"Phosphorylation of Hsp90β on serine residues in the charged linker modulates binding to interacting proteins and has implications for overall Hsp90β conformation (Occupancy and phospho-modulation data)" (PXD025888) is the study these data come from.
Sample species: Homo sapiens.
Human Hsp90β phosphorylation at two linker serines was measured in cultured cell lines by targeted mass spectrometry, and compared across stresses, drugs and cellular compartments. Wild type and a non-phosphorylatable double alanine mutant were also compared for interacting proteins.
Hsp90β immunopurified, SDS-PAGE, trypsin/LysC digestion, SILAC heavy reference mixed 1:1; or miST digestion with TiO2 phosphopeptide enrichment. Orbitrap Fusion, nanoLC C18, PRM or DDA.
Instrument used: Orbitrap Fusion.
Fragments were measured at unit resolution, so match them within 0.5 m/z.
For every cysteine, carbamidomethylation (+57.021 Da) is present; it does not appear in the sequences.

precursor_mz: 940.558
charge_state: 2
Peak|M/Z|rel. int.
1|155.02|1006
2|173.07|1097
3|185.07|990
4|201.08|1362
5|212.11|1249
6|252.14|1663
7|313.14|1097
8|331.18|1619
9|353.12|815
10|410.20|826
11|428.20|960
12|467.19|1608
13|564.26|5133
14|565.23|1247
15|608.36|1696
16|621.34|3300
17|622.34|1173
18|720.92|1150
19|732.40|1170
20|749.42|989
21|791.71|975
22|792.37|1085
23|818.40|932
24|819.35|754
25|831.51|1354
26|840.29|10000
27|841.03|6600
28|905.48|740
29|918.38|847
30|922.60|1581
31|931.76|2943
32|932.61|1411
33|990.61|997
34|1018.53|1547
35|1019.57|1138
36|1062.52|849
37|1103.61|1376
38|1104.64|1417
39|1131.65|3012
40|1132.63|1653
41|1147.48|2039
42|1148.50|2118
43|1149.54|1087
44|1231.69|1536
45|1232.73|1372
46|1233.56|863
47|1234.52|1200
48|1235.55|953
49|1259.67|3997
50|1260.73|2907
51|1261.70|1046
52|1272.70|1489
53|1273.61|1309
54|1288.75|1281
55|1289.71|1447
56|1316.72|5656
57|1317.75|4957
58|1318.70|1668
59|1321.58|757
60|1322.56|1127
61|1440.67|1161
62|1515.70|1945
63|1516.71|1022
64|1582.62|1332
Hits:
* TVLQR[Label:13C(6)15N(4)]PLSLIQGPPGTGK[Label:13C(6)15N(2)] (high, 99%)
PTMs: a heavy SILAC label on R5 and a heavy SILAC label on K18 | Formula: C71[13C]12H144N18[15N]6O24 | Calculated mass: 1879.1010 Da | Share of listed intensity explained: 62%
Fragment assignments:
155.02	y_1
173.07	a_2
201.08	b_2
212.11	y_2
313.14	y_3
353.12	y_4-NH3
467.19	y_5
564.26	y_6
565.23	y_6 isotope
608.36	b_5
621.34	y_7
622.34	y_7 isotope
732.40	y_8-NH3
749.42	y_8
818.40	b_7
840.29	y_16 2+
905.48	b_8
931.76	p-H2O 2+
990.61	a_9
1018.53	b_9
1019.57	b_9 isotope
1062.52	y_11
1103.61	a_10
1131.65	b_10
1132.63	b_10 isotope
1231.69	a_11
1259.67	b_11
1260.73	b_11 isotope
1272.70	y_13
1273.61	y_13 isotope
1288.75	a_12
1316.72	b_12
1317.75	b_12 isotope